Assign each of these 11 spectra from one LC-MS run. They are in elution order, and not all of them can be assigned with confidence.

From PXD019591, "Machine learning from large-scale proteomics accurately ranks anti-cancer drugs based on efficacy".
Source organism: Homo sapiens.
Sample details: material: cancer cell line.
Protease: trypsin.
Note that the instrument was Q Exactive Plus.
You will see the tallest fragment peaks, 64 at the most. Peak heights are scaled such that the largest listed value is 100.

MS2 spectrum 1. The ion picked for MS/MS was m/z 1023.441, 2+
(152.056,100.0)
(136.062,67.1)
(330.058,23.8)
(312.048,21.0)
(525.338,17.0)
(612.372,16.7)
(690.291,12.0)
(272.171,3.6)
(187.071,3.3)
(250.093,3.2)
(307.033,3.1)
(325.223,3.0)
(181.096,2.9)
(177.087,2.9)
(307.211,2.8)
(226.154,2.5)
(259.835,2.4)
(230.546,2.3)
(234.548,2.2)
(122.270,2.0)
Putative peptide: KPVTVSPTT(+79.97)PTS(+79.97)PTEGEAS
Estimated confidence: about even
Also possible: KPVTVSPT(+79.97)TPTS(+79.97)PTEGEAS, less likely; KPVTVSPT(+79.97)T(+79.97)PTSPTEGEAS, less likely; KPVTVSPTTPT(+79.97)S(+79.97)PTEGEAS, less likely
The site of the modification is ambiguous.
Fragment assignments (top candidate):
y2 +AS	177.09
y7	690.29
b2 +KP	226.15
b3 +V	325.22
b5 +TV	525.34
b6 +S	612.37
b3-H2O	307.21

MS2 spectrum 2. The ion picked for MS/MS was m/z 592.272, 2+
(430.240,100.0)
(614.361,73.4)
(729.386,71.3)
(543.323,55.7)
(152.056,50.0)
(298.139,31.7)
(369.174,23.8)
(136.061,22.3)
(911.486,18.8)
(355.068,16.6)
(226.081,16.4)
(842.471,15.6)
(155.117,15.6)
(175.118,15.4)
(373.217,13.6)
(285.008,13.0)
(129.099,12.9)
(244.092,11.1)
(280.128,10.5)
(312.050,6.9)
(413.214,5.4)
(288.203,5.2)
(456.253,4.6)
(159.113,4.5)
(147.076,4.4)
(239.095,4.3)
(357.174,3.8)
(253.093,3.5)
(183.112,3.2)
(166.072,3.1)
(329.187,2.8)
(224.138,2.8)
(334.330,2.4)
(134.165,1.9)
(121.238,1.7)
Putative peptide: SSS(+79.97)LDALGPTR
Estimated confidence: highly likely
Modified residues: phosphorylation on S3; From protein: Uncharacterized protein C1orf198 (C1orf198, Q9H425); Position in protein: 173-183
Fragment assignments:
y1 +R	175.12
y3 +PT	373.22
y4 +G	430.24
y5 +L	543.32
y6 +A	614.36
y7 +D	729.39
y8 +L	842.47
y4-NH3	413.21
y9-H3PO4	911.49
y9-H3PO4 2+	456.25
b3-H3PO4	244.09
b4-H3PO4	357.17
a2	147.08

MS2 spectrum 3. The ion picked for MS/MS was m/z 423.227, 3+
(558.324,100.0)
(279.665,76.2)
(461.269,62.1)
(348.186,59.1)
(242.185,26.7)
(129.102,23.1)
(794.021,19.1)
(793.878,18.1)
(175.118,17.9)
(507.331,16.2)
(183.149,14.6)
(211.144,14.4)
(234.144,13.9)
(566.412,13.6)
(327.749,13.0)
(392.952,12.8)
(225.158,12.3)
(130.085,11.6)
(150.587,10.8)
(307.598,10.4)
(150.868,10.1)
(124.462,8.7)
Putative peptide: KLSLTS(+79.97)PLNSK
Estimated confidence: about even
Also possible: KLS(+79.97)LTSPLNSK, less likely; KLSLT(+79.97)SPLNSK, less likely
The site of the modification is ambiguous.
From protein: Ras-specific guanine nucleotide-releasing factor 2 (RASGRF2, O14827); Position in protein: 744-754
Fragment assignments (top candidate):
y2 +SK	234.14
y3 +N	348.19
y4 +L	461.27
y5 +P	558.32
y5 2+	279.67
b2 +KL	242.19
y1-H2O	129.10
y1-NH3	130.09
b2-NH3	225.16
internal-PL-CO	183.15
internal-PL	211.14

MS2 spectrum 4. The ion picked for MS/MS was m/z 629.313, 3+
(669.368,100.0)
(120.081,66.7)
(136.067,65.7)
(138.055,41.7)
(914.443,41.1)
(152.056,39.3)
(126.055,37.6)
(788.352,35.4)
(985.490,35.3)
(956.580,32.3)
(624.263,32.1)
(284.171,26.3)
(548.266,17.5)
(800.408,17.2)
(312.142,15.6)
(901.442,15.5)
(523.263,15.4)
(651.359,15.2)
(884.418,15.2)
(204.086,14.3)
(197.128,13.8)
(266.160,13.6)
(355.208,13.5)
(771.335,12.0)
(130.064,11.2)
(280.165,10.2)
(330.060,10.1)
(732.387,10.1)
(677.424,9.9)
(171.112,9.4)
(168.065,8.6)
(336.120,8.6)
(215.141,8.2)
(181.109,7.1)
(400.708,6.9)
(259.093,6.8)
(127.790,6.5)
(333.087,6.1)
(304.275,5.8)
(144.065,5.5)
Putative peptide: KQDSKEANANGSSPEPVK
Estimated confidence: about even
Fragment assignments:
y8	800.41
y8 2+	400.71
y9 +N	914.44
y10 +A	985.49
b8	901.44
b2-H2O 2+	120.08
b8-NH3	884.42

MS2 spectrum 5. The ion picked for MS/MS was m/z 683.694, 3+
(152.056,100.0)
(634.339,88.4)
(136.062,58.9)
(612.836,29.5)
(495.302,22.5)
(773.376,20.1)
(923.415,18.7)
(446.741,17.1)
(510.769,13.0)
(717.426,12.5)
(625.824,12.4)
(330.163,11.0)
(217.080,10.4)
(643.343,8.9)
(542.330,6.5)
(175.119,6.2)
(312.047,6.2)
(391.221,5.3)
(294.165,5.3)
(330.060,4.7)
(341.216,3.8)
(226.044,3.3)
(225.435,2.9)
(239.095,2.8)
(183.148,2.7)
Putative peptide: RHPPLYQAGLTPPLS(+79.97)PPK
Estimated confidence: more likely than not
Also possible: RHPPLYQAGLT(+79.97)PPLSPPK, less likely
The site of the modification is ambiguous.
From protein: Proline-rich protein 12 (PRR12, Q9ULL5); Position in protein: 1294-1311
Fragment assignments (top candidate):
y3 +PPK	341.22
b2 +RH	294.17
b3 +P	391.22
b7 2+	446.74
b9 2+ +AG	510.77
y7-H3PO4	717.43

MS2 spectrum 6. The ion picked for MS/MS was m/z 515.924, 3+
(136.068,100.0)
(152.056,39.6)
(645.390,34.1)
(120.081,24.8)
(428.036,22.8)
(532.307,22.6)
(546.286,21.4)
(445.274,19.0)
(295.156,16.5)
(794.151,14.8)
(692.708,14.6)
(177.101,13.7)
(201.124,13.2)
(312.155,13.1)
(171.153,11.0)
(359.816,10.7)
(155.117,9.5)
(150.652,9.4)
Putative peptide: LES(+79.97)LSYQLSGLQK
Estimated confidence: about even
Also possible: LESLS(+79.97)YQLSGLQK, less likely; LESLSY(+79.97)QLSGLQK, less likely
The site of the modification is ambiguous.
From protein: Lamin-B2 (LMNB2, Q03252); Position in protein: 314-326
Fragment assignments (top candidate):
y4	445.27
y5 +S	532.31
y6 +L	645.39
b3-H3PO4	312.16

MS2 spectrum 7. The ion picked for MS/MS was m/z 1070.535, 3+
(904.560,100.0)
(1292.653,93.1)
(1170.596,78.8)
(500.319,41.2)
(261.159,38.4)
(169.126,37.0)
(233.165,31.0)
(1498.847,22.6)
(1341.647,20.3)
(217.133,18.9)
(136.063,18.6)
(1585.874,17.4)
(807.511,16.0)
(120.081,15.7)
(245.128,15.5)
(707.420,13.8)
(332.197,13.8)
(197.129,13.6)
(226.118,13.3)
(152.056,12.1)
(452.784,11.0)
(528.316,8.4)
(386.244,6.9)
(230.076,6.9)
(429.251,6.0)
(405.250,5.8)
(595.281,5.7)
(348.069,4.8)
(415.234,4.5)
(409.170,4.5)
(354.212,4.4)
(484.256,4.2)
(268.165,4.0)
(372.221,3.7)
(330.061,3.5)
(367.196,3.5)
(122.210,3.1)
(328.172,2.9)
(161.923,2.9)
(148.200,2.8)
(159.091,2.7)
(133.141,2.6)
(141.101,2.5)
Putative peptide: LFAPVPFPS(+79.97)GSTEDVSPSGPQQPPPLPQKK
Estimated confidence: less likely
Also possible: LFAPVPFPSGS(+79.97)TEDVSPSGPQQPPPLPQKK, less likely; LFAPVPFPSGST(+79.97)EDVSPSGPQQPPPLPQKK, less likely; LFAPVPFPSGSTEDVS(+79.97)PSGPQQPPPLPQKK, less likely
The site of the modification is ambiguous.
From protein: Inactive tyrosine-protein kinase PRAG1 (PRAG1, Q86YV5); Position in protein: 790-819
Fragment assignments (top candidate):
y4	500.32
y7 +PPL	807.51
y8 +P	904.56
y8 2+	452.78
y14	1498.85
y15 +S	1585.87
y25 2+	1341.65
b2 +LF	261.16
b3 +A	332.20
b4 +P	429.25
b5 +V	528.32
y3-NH3	386.24
y23-H3PO4 2+	1170.60
y25-H3PO4 2+	1292.65
a2	233.17
internal-PV	197.13
internal-PF-CO	217.13
internal-PQ	226.12
internal-PF	245.13
internal-APV	268.17
internal-PQK	354.21
internal-PPPL	405.25
internal-FAPV	415.23
internal-PSGPQQ	595.28
immonium F	120.08

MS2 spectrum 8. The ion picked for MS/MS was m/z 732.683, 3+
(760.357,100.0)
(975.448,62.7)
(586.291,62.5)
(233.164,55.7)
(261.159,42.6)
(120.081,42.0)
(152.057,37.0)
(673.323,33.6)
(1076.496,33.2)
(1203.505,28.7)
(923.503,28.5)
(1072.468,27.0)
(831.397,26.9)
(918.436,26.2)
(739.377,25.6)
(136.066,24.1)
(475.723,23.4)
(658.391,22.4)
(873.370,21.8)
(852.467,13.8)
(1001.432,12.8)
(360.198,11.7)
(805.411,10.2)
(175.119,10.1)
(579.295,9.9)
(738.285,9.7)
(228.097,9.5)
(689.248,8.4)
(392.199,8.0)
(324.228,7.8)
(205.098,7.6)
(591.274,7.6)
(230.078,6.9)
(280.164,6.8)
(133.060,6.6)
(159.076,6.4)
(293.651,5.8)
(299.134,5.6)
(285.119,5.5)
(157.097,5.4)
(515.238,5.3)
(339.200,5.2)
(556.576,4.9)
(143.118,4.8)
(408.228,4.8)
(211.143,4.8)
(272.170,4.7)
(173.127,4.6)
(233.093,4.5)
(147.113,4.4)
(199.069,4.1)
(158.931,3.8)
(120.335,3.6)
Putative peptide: TMS(+79.97)PIQVLAVTGSASSPEQGR
Estimated confidence: highly likely
Also possible: T(+79.97)MSPIQVLAVTGSASSPEQGR, less likely
The site of the modification is ambiguous.
Modified residues: phosphorylation on S3; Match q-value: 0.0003; From protein: Filamin A-interacting protein 1-like (FILIP1L, Q4L180); Position in protein: 998-1018
Fragment assignments (top candidate):
y1 +R	175.12
y3 +QG	360.20
y5 +PE	586.29
y5 2+	293.65
y6 +S	673.32
y7 +S	760.36
y8 +A	831.40
y9 +S	918.44
y10 +G	975.45
y11 +T	1076.50
b2 +TM	233.09
b6	738.29
b7-H3PO4	739.38
b8-H3PO4	852.47
b9-H3PO4	923.50
a2	205.10
internal-TG	159.08
internal-PI	211.14
internal-PIQ	339.20

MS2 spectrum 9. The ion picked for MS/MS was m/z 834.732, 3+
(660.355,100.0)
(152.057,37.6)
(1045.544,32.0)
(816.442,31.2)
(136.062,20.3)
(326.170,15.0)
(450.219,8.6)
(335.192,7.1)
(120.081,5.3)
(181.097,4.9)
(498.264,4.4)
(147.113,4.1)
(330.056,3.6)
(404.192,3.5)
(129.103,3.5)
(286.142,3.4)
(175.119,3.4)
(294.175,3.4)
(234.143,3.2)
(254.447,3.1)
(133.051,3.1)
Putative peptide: QFSPTMS(+79.97)PTLSSITQGVPLDTSK
Estimated confidence: about even
Also possible: QFS(+79.97)PTMSPTLSSITQGVPLDTSK, less likely; QFSPTMSPTLS(+79.97)SITQGVPLDTSK, less likely; QFSPTMSPTLSS(+79.97)ITQGVPLDTSK, less likely
The site of the modification is ambiguous.
Fragment assignments (top candidate):
y1 +K	147.11
y2 +S	234.14
y3 +T	335.19
y4 +D	450.22
y6 +PL	660.36
y8 +GV	816.44
y10 +TQ	1045.54
y1-H2O	129.10
internal-SPT	286.14
internal-PLD	326.17
immonium F	120.08

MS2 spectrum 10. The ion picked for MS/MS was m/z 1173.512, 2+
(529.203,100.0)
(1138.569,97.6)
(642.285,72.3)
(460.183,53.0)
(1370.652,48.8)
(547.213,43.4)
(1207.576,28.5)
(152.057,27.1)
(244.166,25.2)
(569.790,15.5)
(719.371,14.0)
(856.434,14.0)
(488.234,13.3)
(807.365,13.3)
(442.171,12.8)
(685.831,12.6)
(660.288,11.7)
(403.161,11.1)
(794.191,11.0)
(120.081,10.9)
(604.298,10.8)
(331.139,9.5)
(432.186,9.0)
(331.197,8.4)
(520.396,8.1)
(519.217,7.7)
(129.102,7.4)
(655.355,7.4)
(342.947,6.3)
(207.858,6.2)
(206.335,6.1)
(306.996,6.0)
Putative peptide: (-17.03)-QSFGGSLFAYS(+79.97)PGGAHGMLSSPK
Estimated confidence: almost certain
Modified residues: cyclisation to pyroglutamate on the N-terminus and phosphorylation on S11; From protein: AT-rich interactive domain-containing protein 3A (ARID3A, Q99856); Position in protein: 352-374
Fragment assignments:
y2 +PK	244.17
y3 +S	331.20
y7	719.37
y8 +H	856.43
y12	1138.57
y12 2+	569.79
b4	403.16
b5 +G	460.18
b6 +S	547.21
b8 +LF	807.37
y1-H2O	129.10
y13-H3PO4	1207.58
y13-H3PO4 2+	604.30
y14-H3PO4	1370.65
y14-H3PO4 2+	685.83
b5-H2O	442.17
b6-H2O	529.20
b7-H2O	642.29
a5	432.19
a6	519.22
immonium F	120.08

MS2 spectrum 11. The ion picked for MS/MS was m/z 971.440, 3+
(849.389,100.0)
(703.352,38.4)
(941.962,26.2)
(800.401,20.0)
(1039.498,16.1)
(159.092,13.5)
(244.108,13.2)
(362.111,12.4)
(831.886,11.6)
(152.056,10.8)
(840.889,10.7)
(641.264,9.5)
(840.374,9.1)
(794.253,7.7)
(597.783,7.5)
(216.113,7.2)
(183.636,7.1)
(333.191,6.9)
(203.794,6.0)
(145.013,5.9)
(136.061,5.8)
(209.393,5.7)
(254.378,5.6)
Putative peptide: GWMSILDEPGEPPS(+79.97)PSLTTTSTSQWK
Estimated confidence: about even
Also possible: GWMSILDEPGEPPSPS(+79.97)LTTTSTSQWK, less likely
The site of the modification is ambiguous.
Fragment assignments (top candidate):
y2 +WK	333.19
y9	1039.50
y15 2+	849.39
b2 +GW	244.11
y13-H3PO4 2+	703.35
y15-H3PO4 2+	800.40
y15-H2O 2+	840.37
y15-NH3 2+	840.89
y18-H3PO4 2+	941.96
a2	216.11
internal-PPS(+79.97)	362.11
immonium W	159.09